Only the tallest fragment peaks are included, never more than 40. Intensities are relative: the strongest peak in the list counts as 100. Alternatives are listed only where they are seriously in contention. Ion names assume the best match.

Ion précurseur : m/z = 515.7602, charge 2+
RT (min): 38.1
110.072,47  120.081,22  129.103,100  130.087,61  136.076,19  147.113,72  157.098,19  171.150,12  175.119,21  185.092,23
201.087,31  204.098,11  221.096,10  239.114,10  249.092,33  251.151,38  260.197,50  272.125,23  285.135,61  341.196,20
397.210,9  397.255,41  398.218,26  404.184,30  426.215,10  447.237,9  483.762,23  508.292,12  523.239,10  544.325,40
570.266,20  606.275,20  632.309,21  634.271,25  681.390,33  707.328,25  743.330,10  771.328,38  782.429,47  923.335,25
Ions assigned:
m/z 147.113: y1 +K
m/z 260.197: y2 +L
m/z 397.255: y3 +H
m/z 544.325: y4 +F
m/z 681.390: y5 +H
m/z 341.196: y5++
m/z 782.429: y6 +T
m/z 249.092: b2 +M(ox)T
m/z 634.271: b5 +THF
m/z 771.328: b6 +H
m/z 129.103: y1-H2O
m/z 130.087: y1-NH3
m/z 185.092: b2-CH4SO
m/z 570.266: b5-CH4SO
m/z 707.328: b6-CH4SO
m/z 221.096: a2
m/z 606.275: a5
m/z 743.330: a6
m/z 483.762: p-CH4SO++
m/z 239.114: int. TH
m/z 251.151: int. HL
m/z 285.135: int. HF
m/z 398.218: int. FHL
m/z 523.239: int. THFH
m/z 110.072: Imm-H
m/z 120.081: Imm-F
Best match: M(ox)TTHFHLK
Estimated probability: 99%
Molecular formula: C46H71N13O12S; Measured neutral mass: 1029.506 Da

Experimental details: Sample from Homo sapiens. Peptide fragmentation: HCD.